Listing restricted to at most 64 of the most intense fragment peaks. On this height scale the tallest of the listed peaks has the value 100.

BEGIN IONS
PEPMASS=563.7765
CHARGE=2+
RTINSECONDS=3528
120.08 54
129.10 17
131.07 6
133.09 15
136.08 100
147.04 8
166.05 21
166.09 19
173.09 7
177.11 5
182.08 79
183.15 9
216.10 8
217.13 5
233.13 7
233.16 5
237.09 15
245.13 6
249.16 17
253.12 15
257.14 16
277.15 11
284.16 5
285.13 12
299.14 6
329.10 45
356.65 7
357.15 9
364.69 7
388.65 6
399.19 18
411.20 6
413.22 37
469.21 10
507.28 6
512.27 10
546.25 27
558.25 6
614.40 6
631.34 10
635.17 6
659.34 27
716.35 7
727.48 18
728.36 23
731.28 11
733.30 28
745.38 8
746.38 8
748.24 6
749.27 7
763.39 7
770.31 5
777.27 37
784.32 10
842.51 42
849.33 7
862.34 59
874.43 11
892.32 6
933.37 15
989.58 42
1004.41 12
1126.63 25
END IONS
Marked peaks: 182.08 = y1 +Y | 253.12 = y2 +A | 245.13 = b2 +FP | 546.25 = b5 +VSD | 659.34 = b6 +I | 746.38 = b7 +S | 874.43 = b8 +Q | 413.22 = b4-H2O | 728.36 = b7-H2O | 217.13 = a2 | 631.34 = a6 | 284.16 = internal PVS | 399.19 = internal PVSD | 512.27 = internal PVSDI | 120.08 = imm F | 136.08 = imm Y
Proposed peptides: {"FPVSDISQAY": "very strong"}
Modifications: none | Molecular formula: C52H75N11O17 | Monoisotopic mass: 1125.5342 Da | Precursor error: +3.7 ppm | Matched intensity: 39% | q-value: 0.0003 | Source protein: Capping protein, Arp2/3 and myosin-I linker protein 3 (CARMIL3, Q8ND23) | Protein positions: 632-641 | Observed mass: 1125.538 Da | Residues whose order the peaks leave open: F1-P2, V3-D5

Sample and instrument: Derived from Homo sapiens. Conditions of this sample: strain: C1R.B*35:01; material: B-lymphoblastoid cells; genotype: transfected with HLA-B*35:01; treatment: uninfected; extract: HLA class I peptides immunopurified with W6/32 antibody; fraction: pool 8. These are peptides measured without any protease digest. Instrument | Q Exactive.